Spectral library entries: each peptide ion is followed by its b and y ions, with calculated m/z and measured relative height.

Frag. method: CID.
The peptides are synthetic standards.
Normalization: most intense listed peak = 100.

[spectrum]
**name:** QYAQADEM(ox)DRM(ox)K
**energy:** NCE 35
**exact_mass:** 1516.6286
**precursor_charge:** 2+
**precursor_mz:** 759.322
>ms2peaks
292.129 : 6 b2
294.148 : 4 y2
363.166 : 15 b3
421.181 : 3 y6 2+
450.249 : 85 y3
478.694 : 1 y7 2+
491.225 : 7 b4
514.213 : 8 y8 2+
562.262 : 4 b5
565.276 : 10 y4
578.242 : 15 y9 2+
612.751 : 1 b10 2+
613.761 : 45 y10 2+
677.289 : 53 b6
695.292 : 100 y11 2+
712.312 : 23 y5
806.332 : 4 b7
841.354 : 79 y6
953.367 : 2 b8
956.381 : 26 y7
1027.418 : 29 y8
1068.394 : 38 b9
1155.477 : 9 y9
1224.495 : 6 b10
1226.514 : 15 y10
1371.530 : 2 b11
1389.577 : 2 y11

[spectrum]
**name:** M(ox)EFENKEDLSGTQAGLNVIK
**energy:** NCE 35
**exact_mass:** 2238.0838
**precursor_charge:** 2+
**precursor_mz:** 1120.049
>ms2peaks
359.265 : 5 y3
424.154 : 12 b3
473.308 : 17 y4
544.309 : 1 y11 2+
553.196 : 11 b4
586.392 : 11 y5
620.264 : 1 b10 2+
643.414 : 34 y6
658.364 : 1 y13 2+
667.239 : 11 b5
699.298 : 1 b12 2+
714.451 : 41 y7
763.327 : 13 b13 2+
786.933 : 5 y15 2+
795.334 : 11 b6
827.357 : 8 b15 2+
842.509 : 30 y8
843.955 : 36 y16 2+
883.899 : 4 b16 2+
908.476 : 24 y17 2+
924.377 : 31 b7
940.920 : 11 b17 2+
943.557 : 23 y9
982.010 : 53 y18 2+
990.454 : 50 b18 2+
1000.579 : 75 y10
1039.404 : 71 b8
1046.531 : 3 y19 2+
1046.996 : 21 b19 2+
1152.488 : 31 b9
1200.695 : 100 y12
1239.520 : 16 b10
1296.541 : 7 b11
1315.722 : 65 y13
1397.589 : 7 b12
1444.764 : 75 y14
1525.647 : 12 b13
1572.859 : 19 y15
1596.685 : 15 b14
1653.706 : 4 b15
1686.902 : 22 y16
1766.790 : 8 b16
1815.945 : 5 y17
1880.833 : 4 b17
1963.013 : 2 y18
1979.901 : 6 b18

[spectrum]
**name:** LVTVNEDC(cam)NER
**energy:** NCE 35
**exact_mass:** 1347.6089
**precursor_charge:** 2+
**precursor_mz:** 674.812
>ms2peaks
213.160 : 8 b2
304.162 : 2 y2
314.207 : 11 b3
347.135 : 1 y5 2+
413.276 : 6 b4
418.204 : 7 y3
468.677 : 9 y7 2+
518.212 : 2 y8 2+
527.319 : 6 b5
568.735 : 95 y9 2+
578.235 : 12 y4
618.270 : 5 y10 2+
656.361 : 11 b6
693.262 : 44 y5
771.388 : 5 b7
822.305 : 30 y6
931.419 : 1 b8
936.348 : 100 y7
1035.416 : 23 y8
1045.462 : 1 b9
1136.464 : 59 y9
1174.505 : 4 b10
1235.532 : 1 y10

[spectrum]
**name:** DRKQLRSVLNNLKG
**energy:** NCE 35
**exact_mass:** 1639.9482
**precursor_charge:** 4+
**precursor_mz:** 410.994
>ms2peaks
134.082 : 1 b3 3+
159.113 : 2 y3 2+
200.619 : 3 b3 2+
204.134 : 13 y2
214.462 : 2 b5 3+
216.134 : 14 y4 2+
264.648 : 6 b4 2+
266.496 : 2 b6 3+
272.135 : 4 b2
273.156 : 8 y5 2+
295.507 : 4 b7 3+
317.218 : 36 y3
321.190 : 7 b5 2+
328.530 : 24 b8 3+
329.698 : 4 y6 2+
334.201 : 3 y9 3+
366.224 : 100 b9 3+
379.232 : 10 y7 2+
399.241 : 20 b6 2+
400.230 : 14 b3
404.239 : 3 b10 3+
414.582 : 7 y11 3+
431.261 : 58 y4
442.757 : 69 b7 2+
457.281 : 4 y12 3+
479.948 : 15 b12 3+
509.314 : 3 y13 3+
528.289 : 30 b4
545.304 : 59 y5
548.833 : 77 b9 2+
557.341 : 30 y10 2+
605.854 : 41 b10 2+
621.370 : 3 y11 2+
641.373 : 3 b5
658.388 : 3 y6
662.876 : 54 b11 2+
685.417 : 1 y12 2+
719.418 : 4 b12 2+
757.457 : 1 y7
763.468 : 1 y13 2+
797.474 : 1 b6
844.489 : 1 y8

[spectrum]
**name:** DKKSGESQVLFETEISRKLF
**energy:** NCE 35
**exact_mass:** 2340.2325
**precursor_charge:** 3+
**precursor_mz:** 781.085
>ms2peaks
230.132 : 1 b4 2+
244.129 : 4 b2
279.170 : 4 y2
282.187 : 1 y4 2+
323.164 : 1 b6 2+
372.224 : 4 b3
382.245 : 1 y6 2+
407.265 : 2 y3
459.256 : 3 b4
480.243 : 3 b9 2+
497.290 : 5 y8 2+
516.278 : 2 b5
536.785 : 7 b10 2+
561.811 : 5 y9 2+
563.366 : 5 y4
610.320 : 9 b11 2+
635.346 : 10 y10 2+
645.320 : 16 b6
650.398 : 16 y5
674.841 : 11 b12 2+
691.888 : 5 y11 2+
725.365 : 7 b13 2+
732.352 : 12 b7
741.422 : 11 y12 2+
763.482 : 58 y6
789.886 : 3 b14 2+
805.451 : 5 y13 2+
846.428 : 10 b15 2+
848.967 : 13 y14 2+
860.411 : 3 b8
889.944 : 5 b16 2+
892.525 : 11 y7
913.488 : 6 y15 2+
941.999 : 32 y16 2+
959.479 : 7 b9
967.995 : 12 b17 2+
985.515 : 100 y17 2+
993.573 : 12 y8
1032.042 : 23 b18 2+
1049.563 : 94 y18 2+
1072.563 : 5 b10
1088.584 : 4 b19 2+
1113.610 : 1 y19 2+
1122.615 : 7 y9
1219.632 : 3 b11
1269.684 : 7 y10
1348.674 : 2 b12
1382.768 : 2 y11
1449.722 : 1 b13
1481.836 : 1 y12
1578.765 : 1 b14
1691.849 : 1 b15

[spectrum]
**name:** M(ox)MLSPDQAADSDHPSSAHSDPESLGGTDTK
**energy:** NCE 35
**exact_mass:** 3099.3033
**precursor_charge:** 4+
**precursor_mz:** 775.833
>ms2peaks
248.160 : 2 y2
279.083 : 6 b2
346.185 : 1 y7 2+
363.187 : 1 y3
392.167 : 10 b3
448.541 : 1 y13 3+
454.222 : 1 y9 2+
464.235 : 1 y4
472.220 : 1 y14 3+
479.199 : 4 b4
501.230 : 1 y15 3+
502.748 : 3 y10 2+
521.257 : 1 y5
530.241 : 1 y16 3+
560.262 : 1 y11 2+
562.592 : 1 y17 3+
576.252 : 1 b5
578.278 : 2 y6
603.778 : 1 y12 2+
608.278 : 1 y18 3+
632.261 : 1 b18 3+
646.621 : 1 y19 3+
661.272 : 1 b19 3+
672.307 : 1 y13 2+
675.631 : 2 y20 3+
691.279 : 1 b6
691.362 : 1 y7
699.614 : 10 b20 3+
707.826 : 1 y14 2+
708.282 : 1 b13 2+
713.974 : 1 y21 3+
731.965 : 1 b21 3+
737.653 : 1 y22 3+
751.342 : 1 y15 2+
756.808 : 1 b14 2+
761.332 : 3 y23 3+
778.394 : 1 y8
794.858 : 1 y16 2+
800.324 : 1 b15 2+
803.990 : 2 b23 3+
804.018 : 2 y24 3+
819.338 : 1 b7
841.685 : 1 b24 3+
842.360 : 3 y25 3+
843.384 : 4 y17 2+
843.840 : 4 b16 2+
860.692 : 1 b25 3+
874.711 : 66 y26 3+
879.359 : 1 b17 2+
879.699 : 1 b26 3+
890.375 : 1 b8
903.722 : 100 y27 3+
907.437 : 1 y9
911.914 : 2 y18 2+
941.416 : 49 y28 3+
951.724 : 4 b28 3+
961.412 : 1 b9
969.427 : 1 y19 2+
985.097 : 3 y29 3+
985.407 : 3 b29 3+
991.404 : 1 b19 2+
1004.490 : 11 y10
1012.943 : 2 y20 2+
1048.918 : 3 b20 2+
1070.457 : 2 y21 2+
1076.439 : 1 b10
1097.444 : 1 b21 2+
1105.975 : 2 y22 2+
1119.516 : 1 y11
1141.494 : 3 y23 2+
1161.966 : 1 b22 2+
1163.471 : 1 b11
1205.482 : 1 b23 2+
1205.523 : 1 y24 2+
1206.548 : 2 y12
1262.024 : 1 b24 2+
1263.037 : 1 y25 2+
1278.498 : 1 b12
1290.534 : 1 b25 2+
1311.563 : 1 y26 2+
1343.607 : 1 y13
1588.708 : 1 y16

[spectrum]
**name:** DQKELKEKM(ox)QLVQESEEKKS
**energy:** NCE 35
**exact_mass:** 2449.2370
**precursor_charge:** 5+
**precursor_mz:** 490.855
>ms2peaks
164.432 : 1 y4 3+
181.624 : 4 y3 2+
186.598 : 1 b3 2+
207.447 : 1 y5 3+
234.145 : 12 y2
236.457 : 1 y6 3+
244.093 : 17 b2
246.145 : 13 y4 2+
279.471 : 1 y7 3+
291.156 : 2 b7 3+
307.661 : 2 b5 2+
310.666 : 6 y5 2+
322.158 : 5 y8 3+
362.240 : 22 y3
372.188 : 15 b3
392.875 : 6 y10 3+
425.552 : 16 b10 3+
436.230 : 13 b7 2+
463.247 : 46 b11 3+
482.733 : 26 y8 2+
484.573 : 2 y12 3+
496.269 : 10 b12 3+
500.277 : 21 b8 2+
501.230 : 88 b4
527.271 : 17 y13 3+
532.267 : 100 y9 2+
538.956 : 32 b13 3+
570.286 : 46 y14 3+
573.795 : 53 b9 2+
581.970 : 59 b14 3+
588.809 : 33 y10 2+
610.980 : 19 b15 3+
612.984 : 53 y15 3+
614.314 : 26 b5
620.325 : 42 y5
637.824 : 9 b10 2+
650.679 : 11 y16 3+
652.838 : 8 y11 2+
694.366 : 18 b11 2+
697.009 : 13 b17 3+
707.357 : 24 y6
726.356 : 6 y12 2+
736.391 : 6 y18 3+
739.707 : 5 b18 3+
742.409 : 9 b6
743.900 : 18 b12 2+
782.405 : 2 b19 3+
790.403 : 1 y13 2+
807.930 : 9 b13 2+
836.400 : 8 y7
871.452 : 1 b7
872.451 : 5 b14 2+
915.967 : 2 b15 2+
964.458 : 2 y8
975.514 : 1 y16 2+
980.488 : 2 b16 2+
999.547 : 1 b8
1045.010 : 1 b17 2+
1063.527 : 1 y9
1146.582 : 1 b9
1168.112 : 1 y19 2+
1176.611 : 1 y10

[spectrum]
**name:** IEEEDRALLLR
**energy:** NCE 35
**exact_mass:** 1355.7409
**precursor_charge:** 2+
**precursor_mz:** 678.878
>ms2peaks
243.134 : 3 b2
288.203 : 8 y2
293.208 : 3 y5 2+
371.258 : 60 y6 2+
372.177 : 18 b3
401.287 : 27 y3
422.196 : 1 b7 2+
428.772 : 29 y7 2+
493.293 : 23 y8 2+
501.219 : 33 b4
514.371 : 10 y4
535.280 : 3 b9 2+
557.814 : 100 y9 2+
585.408 : 19 y5
616.246 : 8 b5
622.336 : 9 y10 2+
741.509 : 7 y6
772.347 : 7 b6
843.384 : 4 b7
856.536 : 3 y7
956.468 : 11 b8
985.579 : 2 y8
1069.552 : 20 b9
1114.621 : 1 y9
1182.636 : 31 b10

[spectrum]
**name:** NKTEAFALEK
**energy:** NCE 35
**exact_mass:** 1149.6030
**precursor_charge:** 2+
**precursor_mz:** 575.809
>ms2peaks
243.145 : 18 b2
276.155 : 3 y2
304.176 : 1 y5 2+
344.193 : 8 b3
346.174 : 1 b6 2+
381.693 : 1 b7 2+
389.239 : 4 y3
404.216 : 1 y7 2+
438.235 : 1 b8 2+
460.277 : 9 y4
473.235 : 5 b4
502.756 : 1 b9 2+
518.787 : 17 y9 2+
544.273 : 7 b5
607.345 : 7 y5
678.382 : 15 y6
691.341 : 4 b6
762.378 : 4 b7
807.425 : 37 y7
875.462 : 6 b8
908.472 : 100 y8
1004.505 : 8 b9
1036.567 : 1 y9

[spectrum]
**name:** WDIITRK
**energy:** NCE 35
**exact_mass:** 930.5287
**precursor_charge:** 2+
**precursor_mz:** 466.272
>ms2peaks
147.113 : 2 y1
259.176 : 1 y4 2+
302.114 : 51 b2
303.214 : 8 y2
315.719 : 21 y5 2+
373.232 : 9 y6 2+
404.262 : 30 y3
415.198 : 20 b3
517.346 : 59 y4
528.282 : 2 b4
629.329 : 1 b5
630.430 : 100 y5
745.457 : 25 y6
785.430 : 14 b6